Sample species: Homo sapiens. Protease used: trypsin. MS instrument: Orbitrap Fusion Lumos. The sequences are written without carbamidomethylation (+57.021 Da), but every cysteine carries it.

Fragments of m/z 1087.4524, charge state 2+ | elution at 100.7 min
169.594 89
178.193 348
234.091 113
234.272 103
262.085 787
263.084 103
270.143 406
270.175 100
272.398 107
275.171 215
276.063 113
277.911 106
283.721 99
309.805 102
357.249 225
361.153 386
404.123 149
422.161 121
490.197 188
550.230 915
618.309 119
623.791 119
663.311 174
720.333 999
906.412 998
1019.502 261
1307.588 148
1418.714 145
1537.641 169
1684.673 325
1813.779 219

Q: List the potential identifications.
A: TCVEFDDCQIWGICDQK
Reliability: confident
Next best: none found

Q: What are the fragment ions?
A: 234.091 is a2+; 262.085 is b2+; 275.171 is y2+; 276.063 is internal DC; 361.153 is b3+; 404.123 is internal DCQ; 490.197 is b4+; 550.230 is y4+; 663.311 is y5+; 720.333 is y6+; 906.412 is y7+; 1019.502 is y8+; 1307.588 is y10+; 1537.641 is y12+

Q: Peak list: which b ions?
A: b2, b3 and b4.